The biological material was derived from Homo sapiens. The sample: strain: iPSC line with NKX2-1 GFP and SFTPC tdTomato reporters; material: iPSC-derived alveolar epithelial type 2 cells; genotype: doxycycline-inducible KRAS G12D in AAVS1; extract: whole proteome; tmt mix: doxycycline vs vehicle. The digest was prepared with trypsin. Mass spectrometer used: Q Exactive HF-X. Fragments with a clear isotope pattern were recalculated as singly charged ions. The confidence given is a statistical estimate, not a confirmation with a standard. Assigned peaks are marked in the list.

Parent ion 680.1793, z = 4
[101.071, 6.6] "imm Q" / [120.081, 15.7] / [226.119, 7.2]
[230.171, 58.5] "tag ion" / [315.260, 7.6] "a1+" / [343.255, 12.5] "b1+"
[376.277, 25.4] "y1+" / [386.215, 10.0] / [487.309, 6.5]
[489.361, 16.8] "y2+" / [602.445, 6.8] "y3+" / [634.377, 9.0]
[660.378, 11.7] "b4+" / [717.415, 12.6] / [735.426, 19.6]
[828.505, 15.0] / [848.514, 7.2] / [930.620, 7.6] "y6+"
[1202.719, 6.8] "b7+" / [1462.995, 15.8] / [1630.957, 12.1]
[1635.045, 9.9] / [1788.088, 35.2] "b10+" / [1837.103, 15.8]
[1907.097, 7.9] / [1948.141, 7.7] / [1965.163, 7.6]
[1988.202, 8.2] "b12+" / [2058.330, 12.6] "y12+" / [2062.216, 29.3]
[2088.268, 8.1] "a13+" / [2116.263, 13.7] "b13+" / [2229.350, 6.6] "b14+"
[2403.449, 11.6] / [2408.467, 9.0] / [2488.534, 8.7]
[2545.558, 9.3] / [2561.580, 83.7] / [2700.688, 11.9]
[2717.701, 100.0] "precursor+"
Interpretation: (+229.16)-LTTDK(+229.16)ANIK(+229.16)DLSQILK(+229.16) (0.99)
Elemental formula: C111[13C]16H221N25[15N]4O34
Precursor error: +0.3 ppm
From protein: Syntaxin-binding protein 2 (STXBP2, Q15833)
Taxon: Homo sapiens
Observed mass: 2716.688 Da
Residues the ladder does not order: T2-D4, K5-N7, I8-D10, L11-S12